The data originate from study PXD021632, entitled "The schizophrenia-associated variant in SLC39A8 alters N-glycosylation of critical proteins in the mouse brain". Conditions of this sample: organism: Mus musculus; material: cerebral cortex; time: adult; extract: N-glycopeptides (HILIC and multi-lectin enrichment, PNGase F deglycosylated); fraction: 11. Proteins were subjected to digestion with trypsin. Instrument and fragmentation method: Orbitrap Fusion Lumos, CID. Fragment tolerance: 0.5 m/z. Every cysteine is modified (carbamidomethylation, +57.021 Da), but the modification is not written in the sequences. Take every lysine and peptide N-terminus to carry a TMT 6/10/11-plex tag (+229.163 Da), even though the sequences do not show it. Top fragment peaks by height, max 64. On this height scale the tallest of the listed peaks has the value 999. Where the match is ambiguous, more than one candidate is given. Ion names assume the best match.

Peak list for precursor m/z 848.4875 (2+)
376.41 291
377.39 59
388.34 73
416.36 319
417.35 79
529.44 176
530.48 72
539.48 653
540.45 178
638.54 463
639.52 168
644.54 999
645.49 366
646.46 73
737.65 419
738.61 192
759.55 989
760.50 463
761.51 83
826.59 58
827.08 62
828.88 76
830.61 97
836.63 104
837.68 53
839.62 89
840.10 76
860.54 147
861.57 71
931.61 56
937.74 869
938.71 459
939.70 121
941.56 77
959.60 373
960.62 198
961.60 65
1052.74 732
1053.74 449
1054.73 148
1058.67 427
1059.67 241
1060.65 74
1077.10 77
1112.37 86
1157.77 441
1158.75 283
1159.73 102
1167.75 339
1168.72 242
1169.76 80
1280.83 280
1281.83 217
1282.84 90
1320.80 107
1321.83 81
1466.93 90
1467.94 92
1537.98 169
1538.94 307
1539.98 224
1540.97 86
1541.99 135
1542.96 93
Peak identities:
ion	m/z
y1+	376.41
y2+	539.48
y3+	638.54
y4+	737.65
y5+	836.63
y6+	937.74
y7+	1052.74
y8+	1167.75
y9+	1280.83
b1+	416.36
b2+	529.44
b3+	644.54
b4+	759.55
b5+	860.54
b6+	959.60
b7+	1058.67
b8+	1157.77
b9+	1320.80
b6-H2O+	941.56
a1+	388.34
a6+	931.61
precursor-H2O++	839.62
y1+ iso1	377.39
b1+ iso1	417.35
b2+ iso1	530.48
y2+ iso1	540.45
y3+ iso1	639.52
b3+ iso1	645.49
y4+ iso1	738.61
b4+ iso1	760.50
y5+ iso1	837.68
b5+ iso1	861.57
y6+ iso1	938.71
b6+ iso1	960.62
y7+ iso1	1053.74
b7+ iso1	1059.67
b8+ iso1	1158.75
y8+ iso1	1168.72
y9+ iso1	1281.83
b9+ iso1	1321.83
Proposed peptides:
  WIN(+0.98)DTVVVYK, near certain
Modified residues: deamidation on N3 | Elemental formula: C75[13C]8H128N14[15N]2O21 | Calculated monoisotopic mass: 1694.9649 Da | Share of listed intensity explained: 83% | Bonds covered: 9 of 9